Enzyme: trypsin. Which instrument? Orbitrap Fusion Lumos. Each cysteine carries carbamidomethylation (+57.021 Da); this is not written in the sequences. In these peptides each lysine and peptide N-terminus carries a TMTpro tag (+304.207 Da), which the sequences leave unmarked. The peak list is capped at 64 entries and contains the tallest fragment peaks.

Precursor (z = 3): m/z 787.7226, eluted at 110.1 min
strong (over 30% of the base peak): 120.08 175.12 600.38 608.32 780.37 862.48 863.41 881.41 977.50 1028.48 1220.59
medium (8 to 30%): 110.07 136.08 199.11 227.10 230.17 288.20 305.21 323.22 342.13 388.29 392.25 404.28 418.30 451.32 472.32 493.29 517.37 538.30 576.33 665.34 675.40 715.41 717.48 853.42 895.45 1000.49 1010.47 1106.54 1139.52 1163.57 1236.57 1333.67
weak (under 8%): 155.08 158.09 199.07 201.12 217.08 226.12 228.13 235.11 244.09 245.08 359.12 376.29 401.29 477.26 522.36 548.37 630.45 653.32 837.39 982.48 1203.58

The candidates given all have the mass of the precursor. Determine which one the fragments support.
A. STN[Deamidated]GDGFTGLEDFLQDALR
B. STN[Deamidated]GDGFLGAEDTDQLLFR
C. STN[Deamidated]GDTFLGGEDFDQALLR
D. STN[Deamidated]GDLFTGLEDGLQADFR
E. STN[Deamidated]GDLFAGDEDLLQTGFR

C: STN[Deamidated]GDTFLGGEDFDQALLR. Per candidate, the matched b and y ions number 12 for A, 7 for B, 19 for C, 8 for D and 6 for E.

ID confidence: 99%
Peaks accounted for:
120.08	imm F
1220.59	y11
881.41	b6
863.41	b6-H2O
780.37	b5
600.38	y5
862.48	y7
175.12	y1
608.32	b3
1028.48	b7
977.50	y8
1163.57	y10
1010.47	b7-H2O
715.41	y6
305.21	cleaved tag
392.25	b1
493.29	b2
1000.49	a7
1333.67	y12
665.34	b4
288.20	y2
472.32	y4
1106.54	y9
853.42	a6
244.09	int(DQ)
401.29	y3
217.08	int(TN[Deamidated])
245.08	int(ED)
359.12	int(GGED)
158.09	y1-NH3
228.13	int(LGG)
199.07	int(TN[Deamidated]-H2O)